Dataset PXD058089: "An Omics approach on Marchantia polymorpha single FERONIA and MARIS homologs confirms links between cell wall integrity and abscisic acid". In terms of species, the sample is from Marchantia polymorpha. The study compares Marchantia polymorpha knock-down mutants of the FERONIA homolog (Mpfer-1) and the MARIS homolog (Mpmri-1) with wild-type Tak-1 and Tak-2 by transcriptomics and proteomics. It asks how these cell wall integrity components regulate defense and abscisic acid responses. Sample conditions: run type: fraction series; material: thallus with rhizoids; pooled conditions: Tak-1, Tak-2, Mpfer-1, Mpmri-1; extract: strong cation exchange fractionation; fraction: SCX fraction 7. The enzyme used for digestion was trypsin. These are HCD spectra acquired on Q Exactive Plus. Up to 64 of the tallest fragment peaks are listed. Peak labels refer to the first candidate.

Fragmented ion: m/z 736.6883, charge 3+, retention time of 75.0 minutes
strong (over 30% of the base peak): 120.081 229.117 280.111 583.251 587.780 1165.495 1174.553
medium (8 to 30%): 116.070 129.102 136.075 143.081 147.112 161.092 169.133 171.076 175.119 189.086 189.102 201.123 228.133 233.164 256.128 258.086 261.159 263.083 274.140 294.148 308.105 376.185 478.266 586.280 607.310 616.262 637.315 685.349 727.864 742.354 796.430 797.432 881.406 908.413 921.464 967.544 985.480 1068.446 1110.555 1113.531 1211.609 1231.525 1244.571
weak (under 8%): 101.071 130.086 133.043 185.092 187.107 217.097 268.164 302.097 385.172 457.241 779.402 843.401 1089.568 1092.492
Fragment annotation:
y1 +K	147.112
y2 +M[Oxidation]	294.148
y6	742.354
y7 +T	843.401
y10 +PSF	1174.553
y10++	587.780
y11++ +V	637.315
b2 +ST	189.086
y1-H2O	129.102
y1-NH3	130.086
y7-CH4SO	779.402
y10-CH4SO	1110.555
b2-H2O	171.076
b12-H2O	1113.531
a2	161.092
internal-SSV-H2O	256.128
internal-SSV	274.140
immonium F	120.081
Peptide matches:
1. STSGSLESSVVPSFTPHVDM[Oxidation]K, probability 90%
Modifications: oxidation on M20; Molecular formula: C94H150N24O35S; Precursor error: +0.7 ppm; Matched intensity: 34%; Bond coverage: 7 of 20; Species: Marchantia polymorpha; Neutral mass: 2207.043 Da; Order not shown by the fragments: S1-T2, S3-V10, P12-F14, P16-D19